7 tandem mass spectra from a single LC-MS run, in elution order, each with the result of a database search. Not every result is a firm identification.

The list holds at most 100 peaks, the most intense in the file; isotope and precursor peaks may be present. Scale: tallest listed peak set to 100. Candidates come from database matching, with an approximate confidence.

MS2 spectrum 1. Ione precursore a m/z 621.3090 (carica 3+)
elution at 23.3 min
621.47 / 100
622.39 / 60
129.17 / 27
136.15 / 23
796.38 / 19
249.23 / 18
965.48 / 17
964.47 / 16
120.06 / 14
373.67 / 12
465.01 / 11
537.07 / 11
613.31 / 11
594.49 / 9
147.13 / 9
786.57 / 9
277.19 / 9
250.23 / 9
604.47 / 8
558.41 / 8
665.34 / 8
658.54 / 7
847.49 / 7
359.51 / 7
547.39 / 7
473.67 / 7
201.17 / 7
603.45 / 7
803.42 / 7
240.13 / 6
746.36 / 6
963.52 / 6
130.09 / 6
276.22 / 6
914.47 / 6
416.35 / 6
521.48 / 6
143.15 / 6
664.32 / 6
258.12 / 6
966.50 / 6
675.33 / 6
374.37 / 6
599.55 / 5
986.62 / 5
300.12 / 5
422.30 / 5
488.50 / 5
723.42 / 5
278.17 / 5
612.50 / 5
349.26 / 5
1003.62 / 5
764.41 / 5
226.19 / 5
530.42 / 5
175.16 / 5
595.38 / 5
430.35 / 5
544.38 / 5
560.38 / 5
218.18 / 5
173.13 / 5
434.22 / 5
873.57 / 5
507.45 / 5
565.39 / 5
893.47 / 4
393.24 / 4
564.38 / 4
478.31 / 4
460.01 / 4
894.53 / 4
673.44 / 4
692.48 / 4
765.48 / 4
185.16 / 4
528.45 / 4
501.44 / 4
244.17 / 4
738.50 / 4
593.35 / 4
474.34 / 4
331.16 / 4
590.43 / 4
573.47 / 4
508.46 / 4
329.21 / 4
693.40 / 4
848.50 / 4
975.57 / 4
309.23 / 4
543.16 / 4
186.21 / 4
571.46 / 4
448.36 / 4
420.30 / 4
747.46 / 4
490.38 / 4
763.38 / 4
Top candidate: GGGHGH[+57.0215]GEISLQQISEAK (speculative); or GGGH[+57.0215]GHGEISLQQISEAK (speculative); or [+57.0215]-GGGHGHGEISLQQISEAK (speculative)
Positional isomers that this scan does not fully resolve.
Neutral mass: 1860.905 Da
Peak labels (first sequence): 129.17 [y1-H2O], 147.13 [y1], 218.18 [y2], 373.67 [b8^2+], 430.35 [b9^2+], 434.22 [y4], 473.67 [b10^2+], 547.39 [y5], 560.38 [b6], 594.49 [b12^2+], 658.54 [b13^2+], 675.33 [y6], 746.36 [b8], 747.46 [b8 isotope], 803.42 [y7], 1003.62 [y9]

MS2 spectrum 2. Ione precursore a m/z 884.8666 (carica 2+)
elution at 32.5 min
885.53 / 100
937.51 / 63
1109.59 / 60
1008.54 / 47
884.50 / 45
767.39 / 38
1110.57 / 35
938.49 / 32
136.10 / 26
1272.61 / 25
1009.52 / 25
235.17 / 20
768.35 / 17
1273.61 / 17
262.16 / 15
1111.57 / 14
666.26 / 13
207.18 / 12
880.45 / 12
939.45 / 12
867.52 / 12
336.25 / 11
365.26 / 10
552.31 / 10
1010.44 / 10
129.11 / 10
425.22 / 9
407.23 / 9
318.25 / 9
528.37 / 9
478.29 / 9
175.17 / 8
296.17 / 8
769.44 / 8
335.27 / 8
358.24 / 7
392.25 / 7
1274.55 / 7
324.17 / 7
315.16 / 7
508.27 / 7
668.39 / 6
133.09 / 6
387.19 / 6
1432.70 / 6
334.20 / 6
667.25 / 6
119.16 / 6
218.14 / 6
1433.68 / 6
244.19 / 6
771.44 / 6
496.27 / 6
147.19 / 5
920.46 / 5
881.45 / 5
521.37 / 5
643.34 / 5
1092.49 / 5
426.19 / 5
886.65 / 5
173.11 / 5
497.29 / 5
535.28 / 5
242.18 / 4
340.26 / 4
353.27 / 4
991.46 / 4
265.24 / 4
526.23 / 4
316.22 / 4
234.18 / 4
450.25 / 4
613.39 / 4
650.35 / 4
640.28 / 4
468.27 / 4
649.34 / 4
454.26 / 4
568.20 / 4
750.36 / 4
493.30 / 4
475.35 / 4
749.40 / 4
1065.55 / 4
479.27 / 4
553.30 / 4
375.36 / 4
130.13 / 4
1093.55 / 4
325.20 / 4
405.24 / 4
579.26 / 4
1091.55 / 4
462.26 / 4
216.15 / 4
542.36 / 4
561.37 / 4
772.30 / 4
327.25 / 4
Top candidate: YATC[+57.0215]YTAGITNC[+57.0215]GC[+57.0215]R at M+1 (firm)
Theoretical neutral mass: 1766.7175 Da
Explained intensity: 52%
Neutral mass: 1767.719 Da (M+1 peak)
Peak labels: 175.17 [y1], 207.18 [a2], 218.14 [b2-NH3], 235.17 [b2], 318.25 [b3-H2O or y2-NH3], 335.27 [y2], 336.25 [b3], 392.25 [y3], 468.27 [a4], 478.29 [b4-H2O], 496.27 [b4], 535.28 [y4-NH3], 552.31 [y4], 553.30 [y4 isotope], 649.34 [y5-NH3], 666.26 [y5], 667.25 [y5 isotope], 749.40 [y6-H2O], 750.36 [y6-NH3], 767.39 [y6], 768.35 [y6 isotope], 880.45 [y7], 881.45 [y7 isotope], 920.46 [y8-NH3], 937.51 [y8], 938.49 [y8 isotope], 991.46 [y9-NH3], 1008.54 [y9], 1009.52 [y9 isotope], 1091.55 [y10-H2O], 1092.49 [y10-NH3], 1093.55 [y10-NH3 isotope], 1109.59 [y10], 1110.57 [y10 isotope], 1272.61 [y11], 1273.61 [y11 isotope], 1432.70 [y12], 1433.68 [b13]

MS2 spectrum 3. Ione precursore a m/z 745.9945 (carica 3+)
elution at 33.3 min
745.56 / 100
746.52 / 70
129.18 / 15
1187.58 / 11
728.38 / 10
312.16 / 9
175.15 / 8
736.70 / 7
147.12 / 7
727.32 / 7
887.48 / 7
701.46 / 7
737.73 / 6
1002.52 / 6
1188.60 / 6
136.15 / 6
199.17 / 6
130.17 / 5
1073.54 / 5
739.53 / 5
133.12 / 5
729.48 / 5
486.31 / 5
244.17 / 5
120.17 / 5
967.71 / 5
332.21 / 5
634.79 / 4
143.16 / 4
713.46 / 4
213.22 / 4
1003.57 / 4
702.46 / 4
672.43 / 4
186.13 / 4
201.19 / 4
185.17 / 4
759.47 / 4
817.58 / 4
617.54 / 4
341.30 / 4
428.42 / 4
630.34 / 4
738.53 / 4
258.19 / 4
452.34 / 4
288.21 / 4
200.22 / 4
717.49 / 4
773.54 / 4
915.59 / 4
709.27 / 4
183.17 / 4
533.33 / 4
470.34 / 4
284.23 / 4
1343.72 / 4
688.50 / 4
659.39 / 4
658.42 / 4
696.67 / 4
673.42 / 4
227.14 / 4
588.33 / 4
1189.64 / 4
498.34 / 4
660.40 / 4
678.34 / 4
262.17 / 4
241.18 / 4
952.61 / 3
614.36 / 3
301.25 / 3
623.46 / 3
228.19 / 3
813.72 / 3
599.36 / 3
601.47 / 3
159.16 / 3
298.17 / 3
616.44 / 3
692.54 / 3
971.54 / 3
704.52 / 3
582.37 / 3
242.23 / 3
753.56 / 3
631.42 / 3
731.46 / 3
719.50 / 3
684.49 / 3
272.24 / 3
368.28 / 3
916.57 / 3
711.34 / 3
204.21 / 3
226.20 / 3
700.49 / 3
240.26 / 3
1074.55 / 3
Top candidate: GNC[+57.0215]ASLSAMGVNADQTC[+57.0215]SVHR at M+1 (firm)
Theoretical neutral mass: 2233.9627 Da
Explained intensity: 16%
Neutral mass: 2234.962 Da (M+1 peak)
Peak labels: 175.15 [y1], 312.16 [y2], 332.21 [b3], 498.34 [y4], 617.54 [b13^2+], 658.42 [y5], 672.43 [y12^2+], 759.47 [y6], 773.54 [y14^2+], 887.48 [y7], 952.61 [y18^2+], 1002.52 [y8], 1003.57 [y8 isotope], 1073.54 [y9], 1074.55 [y9 isotope], 1187.58 [y10], 1188.60 [y10 isotope], 1343.72 [y12]

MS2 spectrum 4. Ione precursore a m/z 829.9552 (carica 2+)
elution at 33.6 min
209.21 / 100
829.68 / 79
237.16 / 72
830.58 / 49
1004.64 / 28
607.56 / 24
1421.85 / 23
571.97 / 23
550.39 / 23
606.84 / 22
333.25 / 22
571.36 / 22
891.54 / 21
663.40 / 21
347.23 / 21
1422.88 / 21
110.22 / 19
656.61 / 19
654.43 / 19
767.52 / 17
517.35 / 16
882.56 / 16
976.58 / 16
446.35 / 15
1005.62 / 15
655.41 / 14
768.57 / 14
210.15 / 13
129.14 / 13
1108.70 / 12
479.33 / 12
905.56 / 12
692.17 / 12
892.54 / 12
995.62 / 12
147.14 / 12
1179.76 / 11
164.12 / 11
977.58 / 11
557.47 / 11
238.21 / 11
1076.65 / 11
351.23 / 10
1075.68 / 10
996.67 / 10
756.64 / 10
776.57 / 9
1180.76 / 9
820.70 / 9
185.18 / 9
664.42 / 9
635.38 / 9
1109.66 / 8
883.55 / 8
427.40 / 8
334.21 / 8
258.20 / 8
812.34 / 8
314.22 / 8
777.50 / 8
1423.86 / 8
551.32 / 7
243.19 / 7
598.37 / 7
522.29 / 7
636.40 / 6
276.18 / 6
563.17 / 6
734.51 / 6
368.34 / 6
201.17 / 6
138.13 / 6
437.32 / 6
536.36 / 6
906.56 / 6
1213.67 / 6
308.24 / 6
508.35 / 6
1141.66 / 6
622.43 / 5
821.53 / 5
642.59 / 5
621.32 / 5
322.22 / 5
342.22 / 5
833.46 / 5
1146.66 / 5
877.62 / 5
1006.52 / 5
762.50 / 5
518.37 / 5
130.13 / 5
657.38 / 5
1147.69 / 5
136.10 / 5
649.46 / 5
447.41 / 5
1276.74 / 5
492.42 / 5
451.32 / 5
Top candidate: HVNQALIDLHAVAEK at M+1 (firm)
Theoretical neutral mass: 1656.8948 Da
Explained intensity: 55%
Neutral mass: 1657.896 Da (M+1 peak)
Peak labels: 129.14 [y1-H2O], 147.14 [y1], 209.21 [a2], 237.16 [b2], 258.20 [y2-H2O], 276.18 [y2], 333.25 [b3-H2O], 347.23 [y3], 351.23 [b3], 446.35 [y4], 447.41 [y4 isotope], 451.32 [a4], 479.33 [b4], 517.35 [y5], 518.37 [y5 isotope], 522.29 [a5], 550.39 [b5], 551.32 [b5 isotope], 571.36 [b10^2+], 635.38 [a6], 654.43 [y6], 656.61 [b12^2+], 663.40 [b6], 664.42 [b6 isotope], 692.17 [b13^2+], 756.64 [b14^2+], 767.52 [y7], 776.57 [b7], 820.70 [precursor-H2O^2+], 882.56 [y8], 883.55 [y8 isotope], 891.54 [b8], 892.54 [b8 isotope], 995.62 [y9], 1004.64 [b9], 1005.62 [b9 isotope], 1108.70 [y10], 1109.66 [y10 isotope], 1141.66 [b10], 1179.76 [y11], 1180.76 [y11 isotope], 1421.85 [y13], 1422.88 [y13 isotope]

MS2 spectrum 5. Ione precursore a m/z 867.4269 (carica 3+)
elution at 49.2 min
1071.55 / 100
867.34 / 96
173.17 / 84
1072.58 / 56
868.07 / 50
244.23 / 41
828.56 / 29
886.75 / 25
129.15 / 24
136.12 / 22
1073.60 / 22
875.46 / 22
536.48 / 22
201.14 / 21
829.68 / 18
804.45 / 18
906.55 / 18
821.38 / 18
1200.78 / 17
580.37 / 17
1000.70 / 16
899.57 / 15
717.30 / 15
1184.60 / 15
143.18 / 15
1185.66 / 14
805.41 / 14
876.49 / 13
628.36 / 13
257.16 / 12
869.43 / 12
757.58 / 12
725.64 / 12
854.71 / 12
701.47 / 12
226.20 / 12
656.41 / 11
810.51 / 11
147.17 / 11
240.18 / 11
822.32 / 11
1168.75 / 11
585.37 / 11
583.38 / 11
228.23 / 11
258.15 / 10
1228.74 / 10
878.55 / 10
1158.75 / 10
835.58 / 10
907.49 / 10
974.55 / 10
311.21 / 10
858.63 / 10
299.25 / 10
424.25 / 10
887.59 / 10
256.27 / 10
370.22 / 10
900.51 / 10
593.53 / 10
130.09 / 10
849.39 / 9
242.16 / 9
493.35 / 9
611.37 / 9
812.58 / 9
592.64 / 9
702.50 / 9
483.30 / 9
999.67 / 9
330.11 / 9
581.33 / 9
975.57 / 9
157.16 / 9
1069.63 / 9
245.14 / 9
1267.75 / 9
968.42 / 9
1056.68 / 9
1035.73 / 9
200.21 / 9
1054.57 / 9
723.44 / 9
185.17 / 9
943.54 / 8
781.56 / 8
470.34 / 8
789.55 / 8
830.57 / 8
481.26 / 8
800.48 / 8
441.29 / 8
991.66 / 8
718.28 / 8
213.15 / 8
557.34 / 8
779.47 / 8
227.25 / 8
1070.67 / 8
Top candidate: TVGGGSAANILQQAM[+15.9949]LPVASHSAC[+57.0215]SR at M+1 (good)
Theoretical neutral mass: 2598.2643 Da
Explained intensity: 39%
Neutral mass: 2599.259 Da (M+1 peak)
Peak labels: 157.16 [y1-H2O], 173.17 [a2], 201.14 [b2], 240.18 [b3-H2O], 244.23 [y2-H2O], 441.29 [b6-H2O], 493.35 [y4], 536.48 [y10^2+], 580.37 [y5], 583.38 [b8-H2O], 717.30 [y6], 718.28 [y6 isotope], 800.48 [a10 or y24^3+], 804.45 [y7 or b17-H2O^2+], 810.51 [b10-H2O], 828.56 [b10], 829.68 [b10 isotope], 875.46 [y8], 876.49 [y8 isotope], 886.75 [y16^2+], 974.55 [y9], 1035.73 [y19^2+], 1069.63 [b12], 1071.55 [y10], 1072.58 [y10 isotope], 1184.60 [y11]

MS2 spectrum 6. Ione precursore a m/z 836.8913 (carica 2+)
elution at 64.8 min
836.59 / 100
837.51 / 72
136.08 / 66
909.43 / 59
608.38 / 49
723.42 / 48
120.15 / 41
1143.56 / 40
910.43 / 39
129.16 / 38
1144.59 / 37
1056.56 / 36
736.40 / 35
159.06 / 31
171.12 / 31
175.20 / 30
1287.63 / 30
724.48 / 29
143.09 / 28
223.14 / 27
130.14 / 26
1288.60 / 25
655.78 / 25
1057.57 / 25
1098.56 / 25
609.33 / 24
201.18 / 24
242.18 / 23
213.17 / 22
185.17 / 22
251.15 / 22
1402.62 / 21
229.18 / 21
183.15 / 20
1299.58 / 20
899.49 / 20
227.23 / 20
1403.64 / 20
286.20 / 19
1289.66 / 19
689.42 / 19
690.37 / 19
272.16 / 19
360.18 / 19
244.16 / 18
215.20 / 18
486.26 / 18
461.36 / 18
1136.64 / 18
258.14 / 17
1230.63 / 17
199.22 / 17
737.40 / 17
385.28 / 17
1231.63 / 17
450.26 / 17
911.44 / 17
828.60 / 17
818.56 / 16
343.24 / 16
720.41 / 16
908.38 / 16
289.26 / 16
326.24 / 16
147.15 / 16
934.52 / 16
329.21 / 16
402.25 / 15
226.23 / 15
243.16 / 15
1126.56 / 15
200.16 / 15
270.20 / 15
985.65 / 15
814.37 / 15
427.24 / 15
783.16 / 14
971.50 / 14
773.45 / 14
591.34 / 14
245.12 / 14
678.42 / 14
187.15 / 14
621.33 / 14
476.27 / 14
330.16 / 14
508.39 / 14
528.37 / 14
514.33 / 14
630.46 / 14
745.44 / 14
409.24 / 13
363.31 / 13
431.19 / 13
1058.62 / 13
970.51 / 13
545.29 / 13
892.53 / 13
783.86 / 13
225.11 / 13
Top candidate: IGVDGSSFWDFTGQR at M+1 (firm)
Theoretical neutral mass: 1670.7689 Da
Explained intensity: 38%
Neutral mass: 1671.768 Da (M+1 peak)
Peak labels: 120.15 [immonium F], 143.09 [a2], 159.06 [immonium W], 171.12 [b2], 175.20 [y1], 242.18 [a3], 270.20 [b3], 286.20 [y2-NH3], 343.24 [y3-NH3], 360.18 [y3], 385.28 [b4], 461.36 [y4], 591.34 [y5-NH3], 608.38 [y5], 609.33 [y5 isotope], 723.42 [y6], 724.48 [y6 isotope], 745.44 [b8-H2O], 909.43 [y7], 910.43 [y7 isotope], 1056.56 [y8], 1057.57 [y8 isotope], 1126.56 [y9-NH3], 1143.56 [y9], 1144.59 [y9 isotope], 1230.63 [y10], 1231.63 [y10 isotope], 1287.63 [y11], 1288.60 [y11 isotope], 1402.62 [y12], 1403.64 [y12 isotope]

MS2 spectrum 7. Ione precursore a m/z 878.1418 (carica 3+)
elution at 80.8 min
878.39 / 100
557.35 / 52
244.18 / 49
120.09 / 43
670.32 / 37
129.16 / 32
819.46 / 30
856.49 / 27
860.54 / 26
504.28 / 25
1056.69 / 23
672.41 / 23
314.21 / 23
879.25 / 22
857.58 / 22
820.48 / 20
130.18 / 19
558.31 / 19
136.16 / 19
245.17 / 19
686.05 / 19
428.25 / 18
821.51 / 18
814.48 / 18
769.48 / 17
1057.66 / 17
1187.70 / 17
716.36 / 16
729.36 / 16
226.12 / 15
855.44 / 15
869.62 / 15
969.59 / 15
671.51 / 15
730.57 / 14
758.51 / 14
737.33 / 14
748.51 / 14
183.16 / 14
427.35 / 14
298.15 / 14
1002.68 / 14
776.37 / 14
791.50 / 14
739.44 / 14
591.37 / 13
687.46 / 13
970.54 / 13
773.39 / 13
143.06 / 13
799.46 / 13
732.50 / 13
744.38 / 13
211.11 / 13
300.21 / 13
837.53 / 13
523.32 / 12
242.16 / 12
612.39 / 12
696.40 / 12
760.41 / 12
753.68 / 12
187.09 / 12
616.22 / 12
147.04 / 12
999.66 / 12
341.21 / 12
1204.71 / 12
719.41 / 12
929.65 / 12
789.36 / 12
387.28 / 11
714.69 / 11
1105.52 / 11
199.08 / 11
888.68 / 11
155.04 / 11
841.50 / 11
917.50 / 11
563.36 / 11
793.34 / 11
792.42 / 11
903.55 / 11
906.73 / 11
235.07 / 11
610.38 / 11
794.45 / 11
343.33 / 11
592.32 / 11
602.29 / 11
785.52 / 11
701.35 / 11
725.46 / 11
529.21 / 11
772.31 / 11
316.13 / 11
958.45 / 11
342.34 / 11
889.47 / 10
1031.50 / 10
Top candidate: DLKAPFFPLSGPASFSLSVLPTDPK at M+1 (firm)
Theoretical neutral mass: 2630.3996 Da
Explained intensity: 31%
Neutral mass: 2631.404 Da (M+1 peak)
Peak labels: 120.09 [immonium F], 129.16 [y1-H2O], 147.04 [y1], 211.11 [b2-H2O], 226.12 [y2-H2O], 244.18 [y2], 341.21 [y3-H2O], 428.25 [b4], 557.35 [y5], 558.31 [y5 isotope], 670.32 [y6], 672.41 [b6], 758.51 [y15^2+], 769.48 [y7], 791.50 [a7], 819.46 [b7], 820.48 [b7 isotope], 856.49 [y8], 888.68 [b17^2+], 969.59 [y9], 1056.69 [y10], 1057.66 [y10 isotope]

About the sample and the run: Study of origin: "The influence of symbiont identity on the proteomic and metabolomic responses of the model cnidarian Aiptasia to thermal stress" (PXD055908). Sample: Exaiptasia diaphana. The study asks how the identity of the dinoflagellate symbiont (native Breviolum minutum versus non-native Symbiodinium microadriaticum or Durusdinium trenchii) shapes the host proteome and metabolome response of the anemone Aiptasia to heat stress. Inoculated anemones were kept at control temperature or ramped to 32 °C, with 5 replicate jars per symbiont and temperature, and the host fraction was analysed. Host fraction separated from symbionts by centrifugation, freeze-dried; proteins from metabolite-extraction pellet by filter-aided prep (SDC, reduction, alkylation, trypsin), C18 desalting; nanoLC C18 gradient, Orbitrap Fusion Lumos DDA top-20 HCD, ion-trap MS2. The sample: material: host tissue fraction (symbionts removed). The sample was digested using trypsin. Spectra from Orbitrap Fusion Lumos, fragmentation method HCD. Fragments were measured at unit resolution, so match them within 0.5 m/z.